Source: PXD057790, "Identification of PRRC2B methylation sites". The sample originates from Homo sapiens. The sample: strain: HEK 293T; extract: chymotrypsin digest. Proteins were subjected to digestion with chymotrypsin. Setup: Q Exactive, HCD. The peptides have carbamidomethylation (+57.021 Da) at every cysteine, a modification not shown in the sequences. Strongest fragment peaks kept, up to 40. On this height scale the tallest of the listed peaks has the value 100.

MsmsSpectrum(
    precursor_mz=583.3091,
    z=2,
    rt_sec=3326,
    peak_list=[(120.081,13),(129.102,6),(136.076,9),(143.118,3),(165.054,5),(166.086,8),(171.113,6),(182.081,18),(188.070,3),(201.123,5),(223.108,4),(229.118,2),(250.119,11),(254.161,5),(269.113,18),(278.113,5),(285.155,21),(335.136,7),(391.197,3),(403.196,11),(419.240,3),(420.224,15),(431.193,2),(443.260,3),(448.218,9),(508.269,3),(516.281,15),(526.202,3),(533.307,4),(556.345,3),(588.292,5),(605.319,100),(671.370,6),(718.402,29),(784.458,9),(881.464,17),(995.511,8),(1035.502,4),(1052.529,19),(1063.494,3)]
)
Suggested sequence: LGNYIPRFW [99%]
PTMs: none; Chemical formula: C58H80N14O12; Monoisotopic mass: 1164.6080 Da; Precursor error: -3.7 ppm; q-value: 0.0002; Observed mass: 1164.604 Da
Identified fragments: 508.269 = y3 +RFW, 605.319 = y4 +P, 718.402 = y5 +I, 881.464 = y6 +Y, 995.511 = y7 +N, 1052.529 = y8 +G, 171.113 = b2 +LG, 285.155 = b3 +N, 448.218 = b4 +Y, 588.292 = y4-NH3, 1035.502 = y8-NH3, 431.193 = b4-NH3, 143.118 = a2, 420.224 = a4, 250.119 = internal-NY-CO, 254.161 = internal-PR, 278.113 = internal-NY, 335.136 = internal-GNY, 391.197 = internal-NYI, 120.081 = imm F, 136.076 = imm Y